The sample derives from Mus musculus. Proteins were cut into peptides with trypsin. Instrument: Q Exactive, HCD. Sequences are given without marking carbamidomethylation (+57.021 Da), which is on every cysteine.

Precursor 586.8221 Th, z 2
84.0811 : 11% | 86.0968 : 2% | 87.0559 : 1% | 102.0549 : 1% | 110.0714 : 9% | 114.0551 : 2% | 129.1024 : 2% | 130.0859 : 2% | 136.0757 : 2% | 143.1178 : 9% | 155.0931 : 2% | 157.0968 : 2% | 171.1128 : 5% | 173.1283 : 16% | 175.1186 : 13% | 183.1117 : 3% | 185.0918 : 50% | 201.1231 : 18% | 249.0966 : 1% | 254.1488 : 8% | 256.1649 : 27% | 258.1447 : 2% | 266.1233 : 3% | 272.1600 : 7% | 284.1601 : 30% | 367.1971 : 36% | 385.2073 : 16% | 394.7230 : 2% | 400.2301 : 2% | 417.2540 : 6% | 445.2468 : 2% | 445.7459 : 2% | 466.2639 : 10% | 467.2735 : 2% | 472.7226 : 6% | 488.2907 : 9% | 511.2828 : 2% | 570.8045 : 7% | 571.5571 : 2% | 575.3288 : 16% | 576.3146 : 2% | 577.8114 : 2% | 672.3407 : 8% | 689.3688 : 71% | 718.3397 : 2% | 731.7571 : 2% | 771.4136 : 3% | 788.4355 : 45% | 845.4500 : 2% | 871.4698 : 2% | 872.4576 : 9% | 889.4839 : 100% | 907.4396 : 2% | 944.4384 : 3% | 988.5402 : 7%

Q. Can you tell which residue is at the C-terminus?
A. Arginine, i.e. R.

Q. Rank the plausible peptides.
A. (+42.01)-AAVTVNSAK(+114.04)R
Confidence: very strong, 99%

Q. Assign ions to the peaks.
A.
87.0559,imm N
114.0551,b1
143.1178,int(AV-CO)
157.0968,a2
171.1128,int(AV)
173.1283,int(VT-CO)
175.1186,y1
183.1117,int(VT-H2O)
185.0918,b2
201.1231,int(VT)
254.1488,int(AVT-H2O)
256.1649,a3
272.1600,int(AVT)
284.1601,b3
367.1971,b4-H2O
385.2073,b4
394.7230,y6(2+)
400.2301,y2-NH3
417.2540,y2
445.2468,y7(2+)
445.7459,y7(2+) M+1
466.2639,b5-H2O
488.2907,y3
575.3288,y4
577.8114,precursor-H2O(2+)
672.3407,y5-NH3
689.3688,y5
771.4136,y6-NH3
788.4355,y6
871.4698,y7-H2O
872.4576,y7-NH3
889.4839,y7
988.5402,y8

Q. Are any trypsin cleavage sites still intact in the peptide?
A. Zero missed sites.